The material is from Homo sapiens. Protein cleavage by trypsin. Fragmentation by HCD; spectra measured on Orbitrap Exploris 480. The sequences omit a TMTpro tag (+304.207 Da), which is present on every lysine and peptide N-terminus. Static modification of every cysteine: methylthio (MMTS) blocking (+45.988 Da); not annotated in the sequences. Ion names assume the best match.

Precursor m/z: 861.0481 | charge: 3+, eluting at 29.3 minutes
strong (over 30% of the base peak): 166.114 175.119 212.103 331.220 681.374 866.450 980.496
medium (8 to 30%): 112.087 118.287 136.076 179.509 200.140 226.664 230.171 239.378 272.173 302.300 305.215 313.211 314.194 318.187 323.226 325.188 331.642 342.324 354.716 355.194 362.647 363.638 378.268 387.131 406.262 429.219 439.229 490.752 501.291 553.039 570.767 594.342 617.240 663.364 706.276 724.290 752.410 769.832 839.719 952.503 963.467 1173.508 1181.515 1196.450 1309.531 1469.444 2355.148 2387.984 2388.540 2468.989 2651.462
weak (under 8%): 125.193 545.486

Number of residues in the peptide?
Peptide length = 19 residues.

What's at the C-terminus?
Arginine (R).

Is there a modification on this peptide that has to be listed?
Yep: oxidation on M11.

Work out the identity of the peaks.
y1: 175.119
y2: 331.220
y2²⁺: 166.114
y5: 724.290
y5²⁺: 362.647
b1: 406.262
b3: 594.342
b4: 681.374
b5: 752.410
b6: 866.450
b7: 980.496
y2-H2O: 313.211
y2-NH3: 314.194
y3-NH3: 429.219
y5-H2O: 706.276
b4-H2O: 663.364
b7-NH3: 963.467
a1: 378.268
a7: 952.503
p-CH4SO³⁺: 839.719
NP internal: 212.103
PNL internal: 325.188
NPNL internal: 439.229
immonium R-NH3: 112.087
immonium Y: 136.076
intact tag: 305.215

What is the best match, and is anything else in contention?
TTSSANNPNLM[Oxidation]YQDECDRR
Est. probability: 99%

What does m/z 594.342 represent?
At m/z 594.342 the ion is b3, which denotes the first 3 residues (TTS), charge 1+.